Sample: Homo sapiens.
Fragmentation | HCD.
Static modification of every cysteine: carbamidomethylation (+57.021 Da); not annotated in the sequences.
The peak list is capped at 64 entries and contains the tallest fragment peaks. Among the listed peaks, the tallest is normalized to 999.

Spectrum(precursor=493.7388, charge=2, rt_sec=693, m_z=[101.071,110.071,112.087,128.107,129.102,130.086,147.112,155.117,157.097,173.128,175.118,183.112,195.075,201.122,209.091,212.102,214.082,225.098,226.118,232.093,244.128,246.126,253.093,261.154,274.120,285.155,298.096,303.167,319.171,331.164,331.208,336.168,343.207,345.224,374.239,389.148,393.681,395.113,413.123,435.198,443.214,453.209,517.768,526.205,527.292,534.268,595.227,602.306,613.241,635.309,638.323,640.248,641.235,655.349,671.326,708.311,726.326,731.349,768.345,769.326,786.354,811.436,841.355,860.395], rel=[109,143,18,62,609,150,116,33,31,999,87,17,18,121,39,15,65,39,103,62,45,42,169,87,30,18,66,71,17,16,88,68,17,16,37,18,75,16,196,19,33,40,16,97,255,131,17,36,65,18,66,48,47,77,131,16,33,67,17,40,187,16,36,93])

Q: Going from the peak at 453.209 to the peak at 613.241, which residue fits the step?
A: The residue mass of cysteine (C) with carbamidomethylation is 160.031, which matches the gap of 160.032.

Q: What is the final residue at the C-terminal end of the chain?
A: That is lysine (K).

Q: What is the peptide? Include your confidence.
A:
* TVDHCLNK, 99%

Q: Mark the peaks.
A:
ion	m/z
immonium H	110.071
y1-H2O	129.102
y1-NH3	130.086
y1	147.112
a2	173.128
b2-H2O	183.112
b2	201.122
internal DH-CO	225.098
y2-NH3	244.128
internal CL-CO	246.126
internal DH	253.093
y2	261.154
internal CL	274.120
internal HC	298.096
y5++	336.168
y3	374.239
y6++	393.681
internal DHC	413.123
b4-H2O	435.198
y7++	443.214
b4	453.209
internal DHCL	526.205
y4	534.268
b5-H2O	595.227
b5	613.241
y5	671.326
b6-H2O	708.311
b6	726.326
y6-H2O	768.345
y6-NH3	769.326
y6	786.354

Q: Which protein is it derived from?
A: Nucleolar pre-ribosomal-associated protein 1 (URB1, O60287), residues 469 to 476.